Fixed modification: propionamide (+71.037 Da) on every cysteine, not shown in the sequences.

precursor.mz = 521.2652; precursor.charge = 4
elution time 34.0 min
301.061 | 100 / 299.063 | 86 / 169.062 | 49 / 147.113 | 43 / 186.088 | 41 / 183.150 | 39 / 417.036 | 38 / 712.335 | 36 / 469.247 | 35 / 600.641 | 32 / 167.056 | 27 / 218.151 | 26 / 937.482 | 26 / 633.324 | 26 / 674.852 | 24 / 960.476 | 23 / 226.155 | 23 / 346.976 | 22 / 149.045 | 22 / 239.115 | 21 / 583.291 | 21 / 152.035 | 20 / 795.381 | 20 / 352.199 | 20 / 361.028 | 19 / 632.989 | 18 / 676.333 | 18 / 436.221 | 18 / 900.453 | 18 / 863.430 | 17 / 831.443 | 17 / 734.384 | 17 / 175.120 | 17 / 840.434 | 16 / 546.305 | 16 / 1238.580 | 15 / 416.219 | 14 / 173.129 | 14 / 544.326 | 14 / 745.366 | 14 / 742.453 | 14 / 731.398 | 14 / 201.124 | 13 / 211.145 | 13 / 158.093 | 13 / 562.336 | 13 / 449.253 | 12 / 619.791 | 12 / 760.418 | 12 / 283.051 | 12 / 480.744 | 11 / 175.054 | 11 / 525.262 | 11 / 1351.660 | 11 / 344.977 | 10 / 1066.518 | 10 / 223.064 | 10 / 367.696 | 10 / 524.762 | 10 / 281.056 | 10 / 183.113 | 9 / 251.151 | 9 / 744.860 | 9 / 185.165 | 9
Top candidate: ANPPITHLGDEPKEFSMAK
Match confidence: 99%
Other candidates: -
PTMs: none; Molecular formula: C92H144N24O29S; Mass error: +3.1 ppm; Protein match: Supervillin (SVIL, O95425); Residues: 1004-1022; Protein's organism: Homo sapiens; Residues whose order the peaks leave open: A1-N2, P4-I5, G9-D10, S16-M17
Identified fragments: 169.062 = b2-NH3, 147.113 = y1, 186.088 = b2, 712.335 = y6, 469.247 = y8^2, 600.641 = y16^3, 218.151 = y2, 937.482 = y8, 633.324 = y17^3 13C, 583.291 = y5, 795.381 = y14^2, 352.199 = internal-ITH, 632.989 = y17^3, 676.333 = y12^2, 436.221 = y4, 900.453 = y16^2, 840.434 = y7, 546.305 = internal-PPITH, 1238.580 = y11, 745.366 = y13^2 13C, 201.124 = y2-NH3, 158.093 = a2, 562.336 = internal-PITHL, 449.253 = internal-PITH, 619.791 = y11^2, 525.262 = y9-H2O^2 13C, 1351.660 = y12, 1066.518 = y9, 524.762 = y9-H2O^2, 744.860 = y13^2

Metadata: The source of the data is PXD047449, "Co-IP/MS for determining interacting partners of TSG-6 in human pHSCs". organism=Homo sapiens. The sample: material: primary hepatic stellate cells; treatment: vehicle (PBS); time: 1 h; extract: anti-His tag co-immunoprecipitation. The protease here was trypsin. Mass spectrometer Orbitrap Fusion, fragmentation HCD.